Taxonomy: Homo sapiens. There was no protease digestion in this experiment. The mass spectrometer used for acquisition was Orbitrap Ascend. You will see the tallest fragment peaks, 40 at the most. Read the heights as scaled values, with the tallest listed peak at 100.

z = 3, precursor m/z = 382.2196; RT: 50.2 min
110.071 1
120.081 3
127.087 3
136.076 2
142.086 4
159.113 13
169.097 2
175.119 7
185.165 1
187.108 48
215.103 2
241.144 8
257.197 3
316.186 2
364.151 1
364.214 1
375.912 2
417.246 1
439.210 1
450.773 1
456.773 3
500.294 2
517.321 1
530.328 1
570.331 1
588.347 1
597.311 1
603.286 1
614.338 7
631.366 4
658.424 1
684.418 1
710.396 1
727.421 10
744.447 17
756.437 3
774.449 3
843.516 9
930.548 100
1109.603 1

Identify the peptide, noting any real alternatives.
1. DVSVLNSVRR - 99%

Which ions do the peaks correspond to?
y(1)+ 175.119, y(4)+ 517.321, y(5)+ 631.366, y(5)++ 316.186, y(6)+ 744.447, y(7)+ 843.516, y(8)+ 930.548, b(2)+ 215.103, y(4)-NH3+ 500.294, y(5)-NH3+ 614.338, y(6)-NH3+ 727.421, y(6)-NH3++ 364.214, y(8)-H2O++ 456.773, a(2)+ 187.108

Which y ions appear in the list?
y1, y4, y5, y6, y7 and y8.

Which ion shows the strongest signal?
The ion observed at m/z 930.548 is y(8)+. It represents the last 8 residues (SVLNSVRR), charge 1+.

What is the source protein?
Cadherin-5 (CDH5, P33151), residues 659 to 668.

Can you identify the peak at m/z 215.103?
The peak at m/z 215.103 belongs to b(2)+, i.e. the first 2 residues (DV), charge 1+.